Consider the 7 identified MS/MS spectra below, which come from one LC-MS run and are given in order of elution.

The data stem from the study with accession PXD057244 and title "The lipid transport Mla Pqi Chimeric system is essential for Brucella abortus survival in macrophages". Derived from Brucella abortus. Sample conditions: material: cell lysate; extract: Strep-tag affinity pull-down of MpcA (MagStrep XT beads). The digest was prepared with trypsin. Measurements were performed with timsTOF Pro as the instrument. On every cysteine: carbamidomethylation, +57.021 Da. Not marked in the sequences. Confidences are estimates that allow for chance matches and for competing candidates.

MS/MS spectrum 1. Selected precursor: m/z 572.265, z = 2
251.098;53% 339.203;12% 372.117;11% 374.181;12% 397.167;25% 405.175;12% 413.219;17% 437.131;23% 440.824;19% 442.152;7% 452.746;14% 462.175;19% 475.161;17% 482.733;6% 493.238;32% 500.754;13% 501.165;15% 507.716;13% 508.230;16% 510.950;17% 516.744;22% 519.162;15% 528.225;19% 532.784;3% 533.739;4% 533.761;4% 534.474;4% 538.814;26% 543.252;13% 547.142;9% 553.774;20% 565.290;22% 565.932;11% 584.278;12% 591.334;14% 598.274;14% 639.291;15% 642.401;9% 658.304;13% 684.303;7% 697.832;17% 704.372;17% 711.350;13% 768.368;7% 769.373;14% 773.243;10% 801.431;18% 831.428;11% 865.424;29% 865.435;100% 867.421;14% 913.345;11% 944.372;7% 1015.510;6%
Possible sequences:
1. DYPGFAAQM[+15.9949]K [0.90]
Modifications: oxidation on M9 | Observed mass: 1142.515 Da
Identified fragments:
251.098;53%[a2] 339.203;12%[?] 372.117;11%[?] 374.181;12%[?] 397.167;25%[?] 405.175;12%[y3-NH3] 413.219;17%[?] 437.131;23%[?] 440.824;19%[?] 442.152;7%[?] 452.746;14%[?] 462.175;19%[?] 475.161;17%[?] 482.733;6%[?] 493.238;32%[y4] 500.754;13%[?] 501.165;15%[?] 507.716;13%[?] 508.230;16%[?] 510.950;17%[?] 516.744;22%[?] 519.162;15%[?] 528.225;19%[?] 532.784;3%[?] 533.739;4%[?] 533.761;4%[?] 534.474;4%[?] 538.814;26%[?] 543.252;13%[?] 547.142;9%[?] 553.774;20%[?] 565.290;22%[?] 565.932;11%[?] 584.278;12%[?] 591.334;14%[?] 598.274;14%[?] 639.291;15%[?] 642.401;9%[?] 658.304;13%[?] 684.303;7%[?] 697.832;17%[?] 704.372;17%[y7-CH4SO] 711.350;13%[y6] 768.368;7%[y7] 769.373;14%[?] 773.243;10%[?] 801.431;18%[y8-CH4SO] 831.428;11%[?] 865.424;29%[y8] 865.435;100%[?] 867.421;14%[?] 913.345;11%[?] 944.372;7%[?] 1015.510;6%[?]

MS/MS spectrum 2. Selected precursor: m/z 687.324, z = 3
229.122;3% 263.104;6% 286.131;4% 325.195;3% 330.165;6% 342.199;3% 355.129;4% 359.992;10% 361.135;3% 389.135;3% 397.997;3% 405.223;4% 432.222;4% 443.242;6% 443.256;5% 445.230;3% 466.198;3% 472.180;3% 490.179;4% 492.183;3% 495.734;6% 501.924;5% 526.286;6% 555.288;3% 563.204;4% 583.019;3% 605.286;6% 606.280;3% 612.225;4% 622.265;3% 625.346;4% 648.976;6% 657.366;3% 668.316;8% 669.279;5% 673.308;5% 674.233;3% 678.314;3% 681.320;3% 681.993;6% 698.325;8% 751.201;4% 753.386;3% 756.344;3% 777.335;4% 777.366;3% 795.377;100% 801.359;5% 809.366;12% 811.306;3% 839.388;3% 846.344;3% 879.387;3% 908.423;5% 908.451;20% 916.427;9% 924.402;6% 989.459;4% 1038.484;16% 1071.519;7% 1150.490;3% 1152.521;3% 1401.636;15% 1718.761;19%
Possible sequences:
1. VEITESGDTGYIPGDHVDR [0.90]
Modifications: none | Observed mass: 2058.950 Da
Identified fragments:
229.122;3%[b2] 263.104;6%[?] 286.131;4%[?] 325.195;3%[?] 330.165;6%[?] 342.199;3%[b3] 355.129;4%[?] 359.992;10%[?] 361.135;3%[internal SGDT] 389.135;3%[?] 397.997;3%[?] 405.223;4%[?] 432.222;4%[?] 443.242;6%[?] 443.256;5%[b4] 445.230;3%[?] 466.198;3%[?] 472.180;3%[?] 490.179;4%[?] 492.183;3%[?] 495.734;6%[?] 501.924;5%[?] 526.286;6%[?] 555.288;3%[?] 563.204;4%[?] 583.019;3%[?] 605.286;6%[?] 606.280;3%[?] 612.225;4%[?] 622.265;3%[?] 625.346;4%[?] 648.976;6%[?] 657.366;3%[?] 668.316;8%[?] 669.279;5%[?] 673.308;5%[?] 674.233;3%[?] 678.314;3%[?] 681.320;3%[precursor-H2O+++] 681.993;6%[?] 698.325;8%[y6] 751.201;4%[?] 753.386;3%[?] 756.344;3%[?] 777.335;4%[?] 777.366;3%[y7-H2O] 795.377;100%[y7] 801.359;5%[?] 809.366;12%[y15++] 811.306;3%[?] 839.388;3%[?] 846.344;3%[?] 879.387;3%[?] 908.423;5%[?] 908.451;20%[y8] 916.427;9%[y17++] 924.402;6%[?] 989.459;4%[b10] 1038.484;16%[?] 1071.519;7%[y9] 1150.490;3%[?] 1152.521;3%[b11] 1401.636;15%[y13] 1718.761;19%[y16]

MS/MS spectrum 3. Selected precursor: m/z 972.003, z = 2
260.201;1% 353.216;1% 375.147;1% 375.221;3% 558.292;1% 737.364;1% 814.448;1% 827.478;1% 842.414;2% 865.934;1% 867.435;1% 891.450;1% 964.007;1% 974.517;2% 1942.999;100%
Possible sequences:
1. VISAVNSRPGAGGGMDVDLK [0.90]
Modifications: none | Observed mass: 1941.991 Da
Identified fragments:
260.201;1%[y2] 353.216;1%[?] 375.147;1%[?] 375.221;3%[?] 558.292;1%[?] 737.364;1%[y15++] 814.448;1%[?] 827.478;1%[b8] 842.414;2%[b18++] 865.934;1%[y18++] 867.435;1%[?] 891.450;1%[?] 964.007;1%[?] 974.517;2%[?] 1942.999;100%[?]

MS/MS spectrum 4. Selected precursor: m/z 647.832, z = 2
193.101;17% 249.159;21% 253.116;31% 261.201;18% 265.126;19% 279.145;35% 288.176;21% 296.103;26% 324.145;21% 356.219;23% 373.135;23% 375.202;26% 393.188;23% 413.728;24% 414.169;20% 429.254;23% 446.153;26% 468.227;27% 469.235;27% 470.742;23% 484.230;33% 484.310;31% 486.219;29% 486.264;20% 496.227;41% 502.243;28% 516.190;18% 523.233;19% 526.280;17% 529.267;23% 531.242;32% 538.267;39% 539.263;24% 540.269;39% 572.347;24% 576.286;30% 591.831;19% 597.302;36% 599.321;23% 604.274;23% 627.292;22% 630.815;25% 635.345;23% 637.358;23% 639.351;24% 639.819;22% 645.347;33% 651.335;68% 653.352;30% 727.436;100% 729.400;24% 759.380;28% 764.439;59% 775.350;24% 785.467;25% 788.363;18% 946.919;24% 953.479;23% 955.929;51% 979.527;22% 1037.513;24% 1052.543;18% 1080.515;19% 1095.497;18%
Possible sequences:
1. LSDNTLIAYER [0.90]
Modifications: none | Observed mass: 1293.649 Da
Identified fragments:
193.101;17%[?] 249.159;21%[?] 253.116;31%[?] 261.201;18%[?] 265.126;19%[?] 279.145;35%[?] 288.176;21%[?] 296.103;26%[?] 324.145;21%[?] 356.219;23%[?] 373.135;23%[?] 375.202;26%[?] 393.188;23%[?] 413.728;24%[?] 414.169;20%[?] 429.254;23%[?] 446.153;26%[?] 468.227;27%[?] 469.235;27%[?] 470.742;23%[?] 484.230;33%[?] 484.310;31%[?] 486.219;29%[?] 486.264;20%[?] 496.227;41%[?] 502.243;28%[?] 516.190;18%[?] 523.233;19%[?] 526.280;17%[?] 529.267;23%[?] 531.242;32%[b5] 538.267;39%[y4] 539.263;24%[y9-NH3++] 540.269;39%[?] 572.347;24%[?] 576.286;30%[?] 591.831;19%[?] 597.302;36%[?] 599.321;23%[?] 604.274;23%[?] 627.292;22%[b6-NH3] 630.815;25%[?] 635.345;23%[?] 637.358;23%[?] 639.351;24%[?] 639.819;22%[?] 645.347;33%[?] 651.335;68%[y5] 653.352;30%[?] 727.436;100%[?] 729.400;24%[?] 759.380;28%[?] 764.439;59%[y6] 775.350;24%[?] 785.467;25%[?] 788.363;18%[?] 946.919;24%[?] 953.479;23%[?] 955.929;51%[?] 979.527;22%[y8] 1037.513;24%[?] 1052.543;18%[?] 1080.515;19%[?] 1095.497;18%[?]

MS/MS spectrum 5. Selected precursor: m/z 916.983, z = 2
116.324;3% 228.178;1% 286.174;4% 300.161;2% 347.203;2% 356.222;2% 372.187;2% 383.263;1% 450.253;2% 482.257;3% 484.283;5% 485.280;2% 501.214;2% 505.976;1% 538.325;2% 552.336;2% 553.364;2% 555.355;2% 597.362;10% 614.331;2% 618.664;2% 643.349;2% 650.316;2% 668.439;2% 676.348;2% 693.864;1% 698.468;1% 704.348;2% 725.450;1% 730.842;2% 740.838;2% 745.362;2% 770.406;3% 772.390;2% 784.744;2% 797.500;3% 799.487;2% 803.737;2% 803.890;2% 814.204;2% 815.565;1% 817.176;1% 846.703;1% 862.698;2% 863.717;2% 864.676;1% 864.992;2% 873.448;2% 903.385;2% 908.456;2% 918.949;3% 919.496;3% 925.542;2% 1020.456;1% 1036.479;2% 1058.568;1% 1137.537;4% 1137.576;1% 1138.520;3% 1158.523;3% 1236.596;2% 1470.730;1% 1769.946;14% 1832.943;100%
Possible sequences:
1. LIAEGLVTQDDIDRM[+15.9949]K [0.90]
Modifications: oxidation on M15 | Observed mass: 1831.951 Da
Identified fragments:
116.324;3%[?] 228.178;1%[?] 286.174;4%[?] 300.161;2%[?] 347.203;2%[?] 356.222;2%[?] 372.187;2%[?] 383.263;1%[?] 450.253;2%[y3] 482.257;3%[?] 484.283;5%[b5] 485.280;2%[?] 501.214;2%[?] 505.976;1%[?] 538.325;2%[?] 552.336;2%[?] 553.364;2%[?] 555.355;2%[?] 597.362;10%[b6] 614.331;2%[?] 618.664;2%[?] 643.349;2%[?] 650.316;2%[?] 668.439;2%[?] 676.348;2%[?] 693.864;1%[?] 698.468;1%[?] 704.348;2%[?] 725.450;1%[?] 730.842;2%[?] 740.838;2%[?] 745.362;2%[?] 770.406;3%[b14++] 772.390;2%[?] 784.744;2%[?] 797.500;3%[?] 799.487;2%[?] 803.737;2%[?] 803.890;2%[y14++] 814.204;2%[?] 815.565;1%[?] 817.176;1%[?] 846.703;1%[?] 862.698;2%[?] 863.717;2%[?] 864.676;1%[?] 864.992;2%[?] 873.448;2%[?] 903.385;2%[?] 908.456;2%[precursor-NH3++] 918.949;3%[?] 919.496;3%[?] 925.542;2%[b9] 1020.456;1%[?] 1036.479;2%[y8] 1058.568;1%[?] 1137.537;4%[y9] 1137.576;1%[b11-H2O] 1138.520;3%[?] 1158.523;3%[?] 1236.596;2%[y10] 1470.730;1%[?] 1769.946;14%[?] 1832.943;100%[precursor]

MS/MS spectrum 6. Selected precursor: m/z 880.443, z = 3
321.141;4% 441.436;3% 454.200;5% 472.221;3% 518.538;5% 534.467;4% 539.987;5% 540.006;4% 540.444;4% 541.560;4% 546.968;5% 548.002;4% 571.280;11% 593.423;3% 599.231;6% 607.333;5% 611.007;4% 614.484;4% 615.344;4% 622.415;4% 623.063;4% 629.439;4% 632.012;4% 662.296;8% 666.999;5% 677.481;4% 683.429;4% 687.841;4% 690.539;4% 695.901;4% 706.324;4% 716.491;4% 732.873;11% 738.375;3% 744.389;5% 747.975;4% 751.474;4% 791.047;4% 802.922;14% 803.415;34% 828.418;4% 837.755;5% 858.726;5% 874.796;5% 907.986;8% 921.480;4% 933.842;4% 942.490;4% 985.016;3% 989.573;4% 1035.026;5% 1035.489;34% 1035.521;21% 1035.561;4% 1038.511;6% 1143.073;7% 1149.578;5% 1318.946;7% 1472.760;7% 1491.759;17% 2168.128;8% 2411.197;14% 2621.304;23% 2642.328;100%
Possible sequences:
1. EVGADVTSVKPGDHVIPLYTPECR [0.90]
Modifications: only the fixed ones | Observed mass: 2638.307 Da
Identified fragments:
321.141;4%[?] 441.436;3%[?] 454.200;5%[b5-H2O] 472.221;3%[?] 518.538;5%[?] 534.467;4%[?] 539.987;5%[?] 540.006;4%[?] 540.444;4%[?] 541.560;4%[?] 546.968;5%[?] 548.002;4%[?] 571.280;11%[b6] 593.423;3%[?] 599.231;6%[?] 607.333;5%[?] 611.007;4%[?] 614.484;4%[?] 615.344;4%[?] 622.415;4%[?] 623.063;4%[?] 629.439;4%[?] 632.012;4%[?] 662.296;8%[y5] 666.999;5%[?] 677.481;4%[?] 683.429;4%[?] 687.841;4%[b14-H2O++] 690.539;4%[?] 695.901;4%[?] 706.324;4%[?] 716.491;4%[?] 732.873;11%[?] 738.375;3%[?] 744.389;5%[?] 747.975;4%[?] 751.474;4%[?] 791.047;4%[?] 802.922;14%[b16++] 803.415;34%[?] 828.418;4%[?] 837.755;5%[?] 858.726;5%[?] 874.796;5%[?] 907.986;8%[b18++] 921.480;4%[?] 933.842;4%[?] 942.490;4%[?] 985.016;3%[?] 989.573;4%[?] 1035.026;5%[y18++] 1035.489;34%[y8] 1035.521;21%[?] 1035.561;4%[?] 1038.511;6%[?] 1143.073;7%[?] 1149.578;5%[?] 1318.946;7%[?] 1472.760;7%[?] 1491.759;17%[b15] 2168.128;8%[y19] 2411.197;14%[y22] 2621.304;23%[?] 2642.328;100%[?]

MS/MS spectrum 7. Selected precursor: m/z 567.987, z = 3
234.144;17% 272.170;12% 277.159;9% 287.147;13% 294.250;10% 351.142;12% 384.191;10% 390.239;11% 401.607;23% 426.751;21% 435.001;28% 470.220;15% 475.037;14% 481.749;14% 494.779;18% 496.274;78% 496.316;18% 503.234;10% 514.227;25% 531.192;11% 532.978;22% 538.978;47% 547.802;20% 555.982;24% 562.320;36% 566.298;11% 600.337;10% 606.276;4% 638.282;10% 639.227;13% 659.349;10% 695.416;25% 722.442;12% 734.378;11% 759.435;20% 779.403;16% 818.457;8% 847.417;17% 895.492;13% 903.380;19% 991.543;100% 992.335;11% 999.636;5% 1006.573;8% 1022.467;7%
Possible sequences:
1. SPEGVLKPGDIIYVSK [0.90]
Modifications: none | Observed mass: 1700.939 Da
Identified fragments:
234.144;17%[y2] 272.170;12%[?] 277.159;9%[?] 287.147;13%[?] 294.250;10%[?] 351.142;12%[?] 384.191;10%[?] 390.239;11%[internal IIY] 401.607;23%[?] 426.751;21%[?] 435.001;28%[?] 470.220;15%[b5] 475.037;14%[?] 481.749;14%[b10-H2O++] 494.779;18%[?] 496.274;78%[y4] 496.316;18%[?] 503.234;10%[?] 514.227;25%[?] 531.192;11%[?] 532.978;22%[?] 538.978;47%[?] 547.802;20%[?] 555.982;24%[?] 562.320;36%[?] 566.298;11%[?] 600.337;10%[?] 606.276;4%[?] 638.282;10%[?] 639.227;13%[?] 659.349;10%[?] 695.416;25%[?] 722.442;12%[y6] 734.378;11%[?] 759.435;20%[y14++] 779.403;16%[?] 818.457;8%[?] 847.417;17%[?] 895.492;13%[?] 903.380;19%[?] 991.543;100%[y9] 992.335;11%[?] 999.636;5%[?] 1006.573;8%[?] 1022.467;7%[?]